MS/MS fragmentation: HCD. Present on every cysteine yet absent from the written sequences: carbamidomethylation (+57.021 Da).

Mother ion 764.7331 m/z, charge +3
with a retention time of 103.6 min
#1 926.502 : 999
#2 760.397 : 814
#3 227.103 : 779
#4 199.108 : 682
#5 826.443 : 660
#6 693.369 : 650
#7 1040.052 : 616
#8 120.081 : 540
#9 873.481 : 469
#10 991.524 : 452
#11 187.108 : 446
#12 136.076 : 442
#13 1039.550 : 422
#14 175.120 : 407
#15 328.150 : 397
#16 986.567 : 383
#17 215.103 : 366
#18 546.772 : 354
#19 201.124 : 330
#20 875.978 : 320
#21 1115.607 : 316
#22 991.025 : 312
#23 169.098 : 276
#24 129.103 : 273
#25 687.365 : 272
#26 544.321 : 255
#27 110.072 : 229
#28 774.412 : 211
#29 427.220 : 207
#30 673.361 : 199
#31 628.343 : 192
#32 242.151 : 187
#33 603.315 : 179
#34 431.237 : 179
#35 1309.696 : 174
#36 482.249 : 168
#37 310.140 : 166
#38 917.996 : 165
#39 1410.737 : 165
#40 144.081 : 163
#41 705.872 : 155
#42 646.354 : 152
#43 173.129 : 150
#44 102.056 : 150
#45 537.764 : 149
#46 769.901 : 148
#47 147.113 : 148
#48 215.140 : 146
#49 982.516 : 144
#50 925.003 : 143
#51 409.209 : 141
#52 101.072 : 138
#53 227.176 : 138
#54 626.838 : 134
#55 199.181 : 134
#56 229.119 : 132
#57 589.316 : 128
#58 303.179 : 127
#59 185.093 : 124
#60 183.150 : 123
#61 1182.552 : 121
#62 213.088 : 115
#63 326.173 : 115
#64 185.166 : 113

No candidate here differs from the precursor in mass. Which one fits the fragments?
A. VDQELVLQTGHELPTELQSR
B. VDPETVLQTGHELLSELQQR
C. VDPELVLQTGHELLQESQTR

VDPETVLQTGHELLSELQQR, candidate B. Matched ions (b and y): 3 for A, 20 for B and 5 for C.

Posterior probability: 99%
Explained peaks:
- y16^2+, 926.502
- y6, 760.397
- PE internal, 227.103
- PE-CO internal, 199.108
- y14^2+, 826.443
- y18^3+, 693.369
- y18^2+ iso1, 1040.052
- y7, 873.481
- y17^2+ iso1, 991.524
- a2, 187.108
- y18^2+, 1039.550
- y1, 175.120
- PET internal, 328.150
- y8, 986.567
- b2, 215.103
- TV internal, 201.124
- y15^2+, 875.978
- y9, 1115.607
- y17^2+, 991.025
- y4, 544.321
- Imm-H, 110.072
- PETV internal, 427.220
- y5, 673.361
- LQ internal, 242.151
- y3, 431.237
- y11, 1309.696
- PET-H2O internal, 310.140
- y16-NH3^2+, 917.996
- y12, 1410.737
- y12^2+, 705.872
- TV-CO internal, 173.129
- Imm-E, 102.056
- y13^2+, 769.901
- y17-NH3^2+, 982.516
- Imm-Q, 101.072
- LL internal, 227.176
- y10^2+, 626.838
- LL-CO internal, 199.181
- y2, 303.179
- DP-CO internal, 185.093
- DP internal, 213.088